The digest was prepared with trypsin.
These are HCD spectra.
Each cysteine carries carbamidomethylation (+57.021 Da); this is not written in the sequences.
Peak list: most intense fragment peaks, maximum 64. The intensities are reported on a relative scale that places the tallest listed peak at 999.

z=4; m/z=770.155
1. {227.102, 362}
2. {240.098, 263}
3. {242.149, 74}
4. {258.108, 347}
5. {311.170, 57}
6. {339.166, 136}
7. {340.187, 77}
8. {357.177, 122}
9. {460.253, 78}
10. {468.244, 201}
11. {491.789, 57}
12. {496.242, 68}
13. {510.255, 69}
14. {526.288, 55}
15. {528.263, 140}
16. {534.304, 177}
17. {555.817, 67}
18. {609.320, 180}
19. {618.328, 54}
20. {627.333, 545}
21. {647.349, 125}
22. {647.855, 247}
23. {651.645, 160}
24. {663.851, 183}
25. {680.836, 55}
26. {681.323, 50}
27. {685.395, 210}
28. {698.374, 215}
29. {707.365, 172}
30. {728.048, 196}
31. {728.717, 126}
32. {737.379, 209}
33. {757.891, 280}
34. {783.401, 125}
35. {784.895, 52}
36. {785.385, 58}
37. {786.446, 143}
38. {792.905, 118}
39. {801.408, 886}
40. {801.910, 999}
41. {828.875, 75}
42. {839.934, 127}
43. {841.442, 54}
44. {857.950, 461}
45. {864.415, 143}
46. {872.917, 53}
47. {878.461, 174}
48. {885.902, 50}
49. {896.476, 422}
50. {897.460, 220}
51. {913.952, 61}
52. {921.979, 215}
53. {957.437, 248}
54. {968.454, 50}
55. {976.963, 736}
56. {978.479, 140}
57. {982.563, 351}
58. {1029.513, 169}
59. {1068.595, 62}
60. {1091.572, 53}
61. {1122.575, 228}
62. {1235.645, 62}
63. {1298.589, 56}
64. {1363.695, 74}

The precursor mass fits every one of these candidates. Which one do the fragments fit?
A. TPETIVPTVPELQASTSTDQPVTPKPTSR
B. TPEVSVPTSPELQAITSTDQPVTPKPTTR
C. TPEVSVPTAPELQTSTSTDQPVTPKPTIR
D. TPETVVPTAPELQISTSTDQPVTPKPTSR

TPETVVPTAPELQISTSTDQPVTPKPTSR, choice D. Count the b and y ions that match: 10 for A, 0 for B, 0 for C and 20 for D.

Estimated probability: 0.98
What each peak is:
* 227.10 = int PE
* 242.15 = int LQ
* 340.19 = int PEL
* 460.25 = y4+
* 468.24 = int PELQ
* 491.79 = y9++
* 496.24 = int PTAPE
* 510.26 = b5-H2O+
* 526.29 = int PETVV
* 528.26 = b5+
* 555.82 = y10++
* 609.32 = b6-H2O+
* 627.33 = b6+
* 663.85 = y12++
* 685.40 = y6+
* 698.37 = y13-H2O++
* 707.37 = y13++
* 728.05 = y20+++
* 757.89 = y14++
* 786.45 = y7+
* 792.91 = y15-NH3++
* 801.41 = y15++
* 801.91 = y15++ isotope
* 857.95 = y16++
* 878.46 = b9-H2O+
* 896.48 = b9+
* 921.98 = y17++
* 982.56 = y9+
* 1091.57 = y20++
* 1122.58 = b11+
* 1235.65 = b12+
* 1363.70 = b13+